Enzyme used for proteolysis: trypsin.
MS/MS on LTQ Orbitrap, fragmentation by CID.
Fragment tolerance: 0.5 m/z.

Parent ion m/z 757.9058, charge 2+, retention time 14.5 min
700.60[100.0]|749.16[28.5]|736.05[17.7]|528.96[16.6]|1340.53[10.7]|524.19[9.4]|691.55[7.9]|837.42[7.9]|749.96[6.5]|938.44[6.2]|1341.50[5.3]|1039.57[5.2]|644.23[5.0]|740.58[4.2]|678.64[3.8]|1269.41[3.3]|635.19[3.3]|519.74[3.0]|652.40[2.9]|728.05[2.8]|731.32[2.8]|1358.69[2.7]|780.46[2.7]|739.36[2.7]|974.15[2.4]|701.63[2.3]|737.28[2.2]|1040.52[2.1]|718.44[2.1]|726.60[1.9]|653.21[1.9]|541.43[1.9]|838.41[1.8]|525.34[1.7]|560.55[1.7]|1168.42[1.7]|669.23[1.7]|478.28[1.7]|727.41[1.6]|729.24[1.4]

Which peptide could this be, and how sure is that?
DITETTGQQPIRR [0.99]

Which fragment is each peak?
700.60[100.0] [y12++]|749.16[28.5] [p-H2O++]|736.05[17.7] [unknown]|528.96[16.6] [y9++]|1340.53[10.7] [b12]|524.19[9.4] [y4-NH3]|691.55[7.9] [unknown]|837.42[7.9] [y7-NH3]|749.96[6.5] [unknown]|938.44[6.2] [y8-NH3]|1341.50[5.3] [b12 13C]|1039.57[5.2] [y9-NH3]|644.23[5.0] [unknown]|740.58[4.2] [unknown]|678.64[3.8] [unknown]|1269.41[3.3] [unknown]|635.19[3.3] [unknown]|519.74[3.0] [unknown]|652.40[2.9] [y5-NH3]|728.05[2.8] [unknown]|731.32[2.8] [unknown]|1358.69[2.7] [unknown]|780.46[2.7] [y6-NH3]|739.36[2.7] [unknown]|974.15[2.4] [unknown]|701.63[2.3] [unknown]|737.28[2.2] [unknown]|1040.52[2.1] [y9-NH3 13C]|718.44[2.1] [b7]|726.60[1.9] [unknown]|653.21[1.9] [unknown]|541.43[1.9] [y4]|838.41[1.8] [y7-NH3 13C]|525.34[1.7] [y4-NH3 13C]|560.55[1.7] [unknown]|1168.42[1.7] [unknown]|669.23[1.7] [unknown]|478.28[1.7] [unknown]|727.41[1.6] [unknown]|729.24[1.4] [unknown]

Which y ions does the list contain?
y4, y9 and y12.